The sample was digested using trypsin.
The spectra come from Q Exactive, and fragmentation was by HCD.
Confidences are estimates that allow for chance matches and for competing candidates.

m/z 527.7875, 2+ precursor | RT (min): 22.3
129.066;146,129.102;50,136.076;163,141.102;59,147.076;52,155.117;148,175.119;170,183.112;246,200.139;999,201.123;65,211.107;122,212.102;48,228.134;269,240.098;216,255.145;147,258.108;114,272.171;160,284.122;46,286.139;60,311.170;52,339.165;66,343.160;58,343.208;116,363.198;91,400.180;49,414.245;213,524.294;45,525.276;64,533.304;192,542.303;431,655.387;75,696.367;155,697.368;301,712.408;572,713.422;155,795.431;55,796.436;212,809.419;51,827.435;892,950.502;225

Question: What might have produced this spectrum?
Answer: {"NLDGIQAAPR": 0.99}

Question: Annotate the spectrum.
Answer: 175.119 = y1 | 200.139 = a2 | 211.107 = b2-17 | 228.134 = b2 | 255.145 = y2-17 | 272.171 = y2 | 286.139 = int(LDG) | 343.160 = b3 | 343.208 = y3 | 400.180 = b4 | 414.245 = y4 | 525.276 = y5-17 | 542.303 = y5 | 655.387 = y6 | 712.408 = y7 | 809.419 = y8-18 | 827.435 = y8

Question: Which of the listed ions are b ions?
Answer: b2, b3 and b4.

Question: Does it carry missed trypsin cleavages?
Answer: Missed cleavages: none.

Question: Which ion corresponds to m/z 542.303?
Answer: The peak at m/z 542.303 is the ion y5, which here means the last 5 residues (QAAPR), charge 1+.

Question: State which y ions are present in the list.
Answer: y1, y2, y3, y4, y5, y6, y7 and y8.